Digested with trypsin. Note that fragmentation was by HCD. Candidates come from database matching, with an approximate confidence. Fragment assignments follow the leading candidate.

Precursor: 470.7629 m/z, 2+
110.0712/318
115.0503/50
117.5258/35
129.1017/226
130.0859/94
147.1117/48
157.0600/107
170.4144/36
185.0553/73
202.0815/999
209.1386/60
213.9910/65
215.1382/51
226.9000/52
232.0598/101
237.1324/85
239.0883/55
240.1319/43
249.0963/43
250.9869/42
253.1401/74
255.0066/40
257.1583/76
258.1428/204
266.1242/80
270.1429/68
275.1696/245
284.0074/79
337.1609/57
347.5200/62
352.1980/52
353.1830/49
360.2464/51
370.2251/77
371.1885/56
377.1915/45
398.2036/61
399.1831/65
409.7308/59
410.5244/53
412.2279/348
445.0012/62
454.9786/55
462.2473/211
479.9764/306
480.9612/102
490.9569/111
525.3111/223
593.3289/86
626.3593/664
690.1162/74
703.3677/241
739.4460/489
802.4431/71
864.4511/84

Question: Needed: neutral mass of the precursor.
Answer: The expression (m/z − 1.00728) × 2 evaluates to 939.511 Da.

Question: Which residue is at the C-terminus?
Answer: K, lysine.

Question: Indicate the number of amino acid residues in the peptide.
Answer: 8 residues in total.

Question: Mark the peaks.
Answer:
mz,ion
147.11,y1
275.17,y2
412.23,y3
525.31,y4
626.36,y5
739.45,y6
370.23,y6++
202.08,b2
129.10,y1-H2O
130.09,y1-NH3
257.16,y2-H2O
258.14,y2-NH3
185.06,b2-NH3
398.20,b4-H2O
399.18,b4-NH3
462.25,precursor-NH3++
215.14,internal LT
266.12,internal HQ
352.20,internal TLH
110.07,H immonium

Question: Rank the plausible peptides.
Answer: SNLTLHQK
Certainty: 0.99

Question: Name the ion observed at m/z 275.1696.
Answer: The ion observed at m/z 275.1696 is y2. It represents the last 2 residues (QK), charge 1+.

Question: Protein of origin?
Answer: Zinc finger protein 517 (ZNF517, Q6ZMY9), residues 409 to 416.

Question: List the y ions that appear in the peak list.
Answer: y1, y2, y3, y4, y5 and y6.

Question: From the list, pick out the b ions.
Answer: b2.